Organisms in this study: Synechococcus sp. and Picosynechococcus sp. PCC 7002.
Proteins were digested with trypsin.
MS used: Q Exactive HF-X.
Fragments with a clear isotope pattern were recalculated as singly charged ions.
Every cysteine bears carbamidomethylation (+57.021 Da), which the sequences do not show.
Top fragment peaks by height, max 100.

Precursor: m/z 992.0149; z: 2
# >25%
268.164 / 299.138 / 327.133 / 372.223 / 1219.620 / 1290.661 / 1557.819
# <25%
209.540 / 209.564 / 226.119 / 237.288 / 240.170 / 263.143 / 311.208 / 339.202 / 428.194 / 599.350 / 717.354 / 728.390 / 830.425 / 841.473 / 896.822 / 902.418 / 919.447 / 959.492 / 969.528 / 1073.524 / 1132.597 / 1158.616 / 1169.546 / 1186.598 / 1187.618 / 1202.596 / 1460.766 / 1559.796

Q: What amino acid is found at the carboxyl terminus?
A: The residue is lysine (K).

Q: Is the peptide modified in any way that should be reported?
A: None to report.

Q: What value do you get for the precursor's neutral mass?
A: Taking the proton mass 1.00728 off the m/z and then multiplying by 2 gives 1982.015 Da.

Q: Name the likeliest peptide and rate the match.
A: {"YYVPGIASYQLENLPQK": "very strong"}

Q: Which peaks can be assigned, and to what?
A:
226.119,PQ internal
268.164,PGI internal
299.138,a2
327.133,b2
339.202,LPQ internal
372.223,y3
599.350,y5
728.390,y6
841.473,y7
969.528,y8
1132.597,y9
1202.596,y10-NH3
1219.620,y10
1290.661,y11
1460.766,y13
1557.819,y14

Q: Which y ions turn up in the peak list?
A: y3, y5, y6, y7, y8, y9, y10, y11, y13 and y14.

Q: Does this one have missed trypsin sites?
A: It has none.

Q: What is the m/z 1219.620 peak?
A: m/z 1219.620: y10, the last 10 residues (SYQLENLPQK), charge 1+.

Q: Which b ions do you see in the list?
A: b2.